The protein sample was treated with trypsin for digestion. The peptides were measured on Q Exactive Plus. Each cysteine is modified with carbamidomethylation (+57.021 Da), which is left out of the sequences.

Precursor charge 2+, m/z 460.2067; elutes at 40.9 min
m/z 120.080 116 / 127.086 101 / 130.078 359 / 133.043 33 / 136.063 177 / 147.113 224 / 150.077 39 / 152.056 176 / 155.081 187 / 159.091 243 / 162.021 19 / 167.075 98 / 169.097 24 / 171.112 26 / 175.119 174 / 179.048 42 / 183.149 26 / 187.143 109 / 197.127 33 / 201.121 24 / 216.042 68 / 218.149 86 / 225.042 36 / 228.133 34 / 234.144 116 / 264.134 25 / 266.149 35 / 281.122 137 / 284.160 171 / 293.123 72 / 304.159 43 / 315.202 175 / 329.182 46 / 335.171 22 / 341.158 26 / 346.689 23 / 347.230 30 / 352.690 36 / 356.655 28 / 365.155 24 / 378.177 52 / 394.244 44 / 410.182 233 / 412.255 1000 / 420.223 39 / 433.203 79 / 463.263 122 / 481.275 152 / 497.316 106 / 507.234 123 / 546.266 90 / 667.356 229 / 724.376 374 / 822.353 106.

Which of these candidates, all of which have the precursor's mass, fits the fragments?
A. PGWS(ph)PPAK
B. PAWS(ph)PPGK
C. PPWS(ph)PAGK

PGWS(ph)PPAK (A). The counts of b and y ions that match are 7 for A, 3 for B and 2 for C.

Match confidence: 99%
Identified fragments:
127.086: a2
147.113: y1
155.081: b2
159.091: imm. W
169.097: internal-PA
201.121: y2-NH3
218.149: y2
266.149: internal-PPA
281.122: y5-H2O 2+
315.202: y3
341.158: b3
394.244: y4-H2O
410.182: b4-H3PO4
412.255: y4
481.275: y5-H3PO4
507.234: b5-H3PO4
667.356: y6-H3PO4
724.376: y7-H3PO4
822.353: y7